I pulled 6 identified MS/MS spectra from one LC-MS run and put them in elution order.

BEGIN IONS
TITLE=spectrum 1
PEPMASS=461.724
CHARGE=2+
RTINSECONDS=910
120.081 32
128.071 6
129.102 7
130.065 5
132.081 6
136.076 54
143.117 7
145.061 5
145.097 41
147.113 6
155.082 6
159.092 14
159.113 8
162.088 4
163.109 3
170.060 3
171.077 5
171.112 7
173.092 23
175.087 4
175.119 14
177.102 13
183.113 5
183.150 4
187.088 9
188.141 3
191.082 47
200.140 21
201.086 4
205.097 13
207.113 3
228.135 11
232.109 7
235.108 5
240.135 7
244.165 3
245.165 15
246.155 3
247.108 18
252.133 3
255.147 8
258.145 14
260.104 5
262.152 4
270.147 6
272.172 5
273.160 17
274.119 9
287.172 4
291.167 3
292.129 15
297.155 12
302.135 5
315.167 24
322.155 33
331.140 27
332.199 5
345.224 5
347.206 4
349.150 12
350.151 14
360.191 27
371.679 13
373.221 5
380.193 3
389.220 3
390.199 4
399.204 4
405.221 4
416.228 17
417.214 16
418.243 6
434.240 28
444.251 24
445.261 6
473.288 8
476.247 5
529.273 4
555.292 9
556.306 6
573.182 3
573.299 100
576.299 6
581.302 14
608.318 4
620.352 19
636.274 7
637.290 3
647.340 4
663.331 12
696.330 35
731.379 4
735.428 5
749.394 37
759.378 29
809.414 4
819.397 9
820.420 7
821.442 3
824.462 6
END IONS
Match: YWEATPR [0.99]
Bond coverage: 6 of 6
Source protein: Nurim (Nrm, Q6MG14)
Fragment matches: 136.076: imm Y, 159.092: imm W, 175.119: y1, 252.133: ATP-H2O internal, 255.147: y2-NH3, 270.147: ATP internal, 272.172: y2, 302.135: EAT internal, 322.155: a2, 350.151: b2, 371.679: y6-NH3^2, 373.221: y3, 380.193: y6^2, 444.251: y4, 555.292: y5-H2O, 573.299: y5, 759.378: y6

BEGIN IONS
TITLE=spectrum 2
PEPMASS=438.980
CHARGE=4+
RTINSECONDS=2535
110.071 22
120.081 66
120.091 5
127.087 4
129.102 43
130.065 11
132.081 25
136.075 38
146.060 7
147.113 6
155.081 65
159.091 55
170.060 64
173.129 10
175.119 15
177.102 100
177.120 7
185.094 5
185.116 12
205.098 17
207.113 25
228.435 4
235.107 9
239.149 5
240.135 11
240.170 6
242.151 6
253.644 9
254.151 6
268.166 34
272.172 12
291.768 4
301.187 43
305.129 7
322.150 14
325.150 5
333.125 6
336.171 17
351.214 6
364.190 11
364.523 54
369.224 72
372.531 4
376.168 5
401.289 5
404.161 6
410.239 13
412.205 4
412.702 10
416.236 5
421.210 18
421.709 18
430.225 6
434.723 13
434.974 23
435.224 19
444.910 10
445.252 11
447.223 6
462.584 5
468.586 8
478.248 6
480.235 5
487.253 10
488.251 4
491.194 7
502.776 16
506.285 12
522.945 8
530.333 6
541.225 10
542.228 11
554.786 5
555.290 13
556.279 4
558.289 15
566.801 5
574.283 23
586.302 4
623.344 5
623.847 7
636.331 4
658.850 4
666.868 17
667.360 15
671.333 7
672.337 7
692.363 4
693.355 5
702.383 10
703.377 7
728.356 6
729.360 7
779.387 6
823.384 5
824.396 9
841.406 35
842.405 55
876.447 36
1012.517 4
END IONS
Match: WYASLQKPSWHPPR [0.99]
Bond coverage: 13 of 13
Source protein: Translocator protein (Tspo, P16257)
Fragment matches: 110.071: imm H, 136.075: imm Y, 159.091: imm W, 175.119: y1, 185.116: y3^2, 253.644: y4^2, 272.172: y2, 322.150: a2, 351.214: y3-H2O, 369.224: y3, 430.225: b7-H2O^2, 434.723: parent-NH3^4, 434.974: parent-NH3^4 isotope, 435.224: YASL internal, 444.910: y11^3, 468.586: y12^3, 502.776: y8^2, 506.285: y4, 522.945: y13^3, 558.289: y9-NH3^2, 566.801: y9^2, 623.344: y10^2, 623.847: y10^2 isotope, 666.868: y11^2, 692.363: y5, 702.383: y12^2, 779.387: y6, 876.447: y7

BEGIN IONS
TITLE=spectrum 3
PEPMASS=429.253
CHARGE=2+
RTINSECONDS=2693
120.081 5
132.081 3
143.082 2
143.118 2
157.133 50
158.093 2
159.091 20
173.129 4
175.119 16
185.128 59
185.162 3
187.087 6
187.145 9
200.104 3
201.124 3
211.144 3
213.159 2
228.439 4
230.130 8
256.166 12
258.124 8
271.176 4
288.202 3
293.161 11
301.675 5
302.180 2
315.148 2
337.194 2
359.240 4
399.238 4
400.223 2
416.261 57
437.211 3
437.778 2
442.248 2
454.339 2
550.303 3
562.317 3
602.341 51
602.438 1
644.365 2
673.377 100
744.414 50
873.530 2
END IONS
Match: LAAWGALR [0.99]
Bond coverage: 7 of 7
Fragment matches: 143.082: AA internal, 157.133: a2, 158.093: y1-NH3, 159.091: imm W, 175.119: y1, 185.128: b2, 230.130: AW-CO internal, 256.166: b3, 258.124: AW internal, 271.176: y2-NH3, 288.202: y2, 293.161: y5-NH3^2, 301.675: y5^2, 337.194: y6^2, 359.240: y3, 399.238: y4-NH3, 416.261: y4, 442.248: b4, 602.341: y5, 673.377: y6, 744.414: y7

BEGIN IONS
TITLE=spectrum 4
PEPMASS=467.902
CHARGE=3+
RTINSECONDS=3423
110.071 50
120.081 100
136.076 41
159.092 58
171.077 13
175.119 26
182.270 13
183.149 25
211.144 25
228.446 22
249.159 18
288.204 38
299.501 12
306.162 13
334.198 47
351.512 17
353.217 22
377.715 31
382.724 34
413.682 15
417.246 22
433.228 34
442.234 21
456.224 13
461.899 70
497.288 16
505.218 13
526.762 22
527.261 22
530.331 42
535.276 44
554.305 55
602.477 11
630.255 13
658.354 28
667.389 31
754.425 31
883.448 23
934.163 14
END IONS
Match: QGFWESHLELR [0.99]
Bond coverage: 8 of 10
Source protein: Thromboxane-A synthase (Tbxas1, P49430)
Fragment matches: 110.071: imm H, 120.081: imm F, 159.092: imm W, 175.119: y1, 288.204: y2, 334.198: y5^2, 377.715: y6^2, 417.246: y3, 433.228: y7-H2O^2, 442.234: y7^2, 461.899: parent-H2O^3, 526.762: y8-NH3^2, 527.261: y8-NH3^2 isotope, 530.331: y4, 535.276: y8^2, 667.389: y5, 754.425: y6

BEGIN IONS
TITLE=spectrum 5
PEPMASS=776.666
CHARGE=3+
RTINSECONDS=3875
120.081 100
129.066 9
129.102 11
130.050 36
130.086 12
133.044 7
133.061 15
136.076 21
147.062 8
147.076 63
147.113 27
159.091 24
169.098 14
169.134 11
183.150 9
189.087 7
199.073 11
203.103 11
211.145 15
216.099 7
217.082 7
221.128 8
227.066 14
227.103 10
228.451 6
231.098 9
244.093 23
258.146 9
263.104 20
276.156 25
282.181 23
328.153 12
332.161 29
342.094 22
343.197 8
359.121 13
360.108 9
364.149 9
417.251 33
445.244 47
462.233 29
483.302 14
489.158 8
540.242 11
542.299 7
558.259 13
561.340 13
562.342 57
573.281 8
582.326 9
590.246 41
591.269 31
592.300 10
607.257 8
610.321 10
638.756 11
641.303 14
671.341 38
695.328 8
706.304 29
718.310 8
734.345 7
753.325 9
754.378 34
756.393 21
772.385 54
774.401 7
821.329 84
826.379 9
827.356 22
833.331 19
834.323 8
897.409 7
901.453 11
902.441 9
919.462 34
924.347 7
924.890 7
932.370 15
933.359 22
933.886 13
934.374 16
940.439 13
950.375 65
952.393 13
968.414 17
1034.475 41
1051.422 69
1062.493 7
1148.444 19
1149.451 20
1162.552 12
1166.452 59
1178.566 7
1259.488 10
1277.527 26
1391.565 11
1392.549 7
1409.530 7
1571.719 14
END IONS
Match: LPAYPETFDQDTEDDEWEK [0.95]
Bond coverage: 17 of 18
Source protein: Leucine-rich repeat-containing protein 17 (Lrrc17, F7ESW9)
Fragment matches: 120.081: imm F, 129.102: y1-H2O, 130.086: y1-NH3, 136.076: imm Y, 147.113: y1, 159.091: imm W, 169.098: PA internal, 183.150: a2, 189.087: DT-CO internal, 199.073: DT-H2O internal, 203.103: ET-CO internal, 211.145: b2, 216.099: DQ-CO internal, 217.082: DT internal, 227.103: PE internal, 231.098: ET internal, 244.093: DQ internal, 258.146: y2-H2O, 263.104: FD internal, 276.156: y2, 282.181: b3, 328.153: PET internal, 332.161: PAY internal, 359.121: DQD internal, 364.149: TFD internal, 417.251: a4, 445.244: b4, 462.233: y3, 542.299: b5, 558.259: PAYPE internal, 590.246: PETFD internal, 591.269: y4, 638.756: y10-H2O^2, 671.341: b6, 706.304: y5, 754.378: b7-H2O, 772.385: b7, 821.329: y6, 901.453: b8-H2O, 919.462: b8, 932.370: y7-H2O, 933.359: y7-NH3, 950.375: y7, 1034.475: b9, 1051.422: y8, 1148.444: y9-H2O, 1149.451: y9-H2O isotope, 1162.552: b10, 1166.452: y9, 1409.530: y11

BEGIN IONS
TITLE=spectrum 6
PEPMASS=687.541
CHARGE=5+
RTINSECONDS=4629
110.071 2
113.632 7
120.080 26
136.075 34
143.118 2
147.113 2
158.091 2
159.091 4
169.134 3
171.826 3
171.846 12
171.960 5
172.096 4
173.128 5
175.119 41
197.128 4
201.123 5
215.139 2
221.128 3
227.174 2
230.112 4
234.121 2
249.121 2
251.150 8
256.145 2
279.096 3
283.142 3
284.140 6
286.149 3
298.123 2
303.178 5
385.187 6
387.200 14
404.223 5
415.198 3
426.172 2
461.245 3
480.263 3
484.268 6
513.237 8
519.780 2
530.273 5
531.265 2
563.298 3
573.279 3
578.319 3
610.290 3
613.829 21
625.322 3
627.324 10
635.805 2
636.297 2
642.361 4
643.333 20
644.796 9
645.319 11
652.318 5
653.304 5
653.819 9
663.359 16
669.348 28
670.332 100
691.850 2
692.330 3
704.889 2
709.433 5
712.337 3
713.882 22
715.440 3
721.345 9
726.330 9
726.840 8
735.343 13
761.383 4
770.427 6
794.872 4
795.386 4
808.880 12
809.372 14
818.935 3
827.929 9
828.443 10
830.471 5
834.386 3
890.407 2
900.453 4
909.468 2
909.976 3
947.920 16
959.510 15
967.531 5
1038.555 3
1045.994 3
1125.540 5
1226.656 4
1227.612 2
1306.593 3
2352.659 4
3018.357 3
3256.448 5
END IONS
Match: LHWERPEPSSSYFYDLTVTSAHDQSLVLR [0.99]
Bond coverage: 16 of 28
Source protein: Collagen alpha-3(VI) chain (Col6a3, A0A8I6AHL9)
Fragment matches: 110.071: imm H, 120.080: imm F, 136.075: imm Y, 158.091: y1-NH3, 159.091: imm W, 173.128: TV-CO internal, 175.119: y1, 197.128: LT-H2O internal, 201.123: TV internal, 215.139: LT internal, 251.150: b2, 279.096: YD internal, 286.149: ER internal, 484.268: y8^2, 519.780: y9^2, 563.298: y10^2, 610.290: b10^2, 613.829: y11^2, 644.796: b11-H2O^2, 653.819: b11^2, 663.359: y12^2, 704.889: y13-H2O^2, 713.882: y13^2, 715.440: y6, 726.330: b12-H2O^2, 726.840: b12-NH3^2, 735.343: b12^2, 770.427: y14^2, 808.880: b13^2, 818.935: y15-H2O^2, 827.929: y15^2, 830.471: y7, 890.407: b14^2, 900.453: y16-H2O^2, 909.468: y16^2, 909.976: y16^2 isotope, 947.920: b15^2, 967.531: y8, 1038.555: y9, 1045.994: b17-H2O^2, 1226.656: y11, 1306.593: b11

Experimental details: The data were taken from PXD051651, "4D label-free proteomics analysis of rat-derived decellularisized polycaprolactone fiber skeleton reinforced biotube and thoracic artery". Material from Rattus norvegicus was analysed. The study profiles the proteins in two decellularized rat-derived scaffolds to judge their capacity to induce vascular regeneration as vascular grafts. It compares a decellularized polycaprolactone fiber skeleton reinforced biotube with decellularized thoracic artery using label-free proteomics. Sample details: material: decellularized polycaprolactone fiber reinforced biotube. Protease: trypsin. Peptides were fragmented with HCD and the spectra were recorded on Orbitrap Fusion.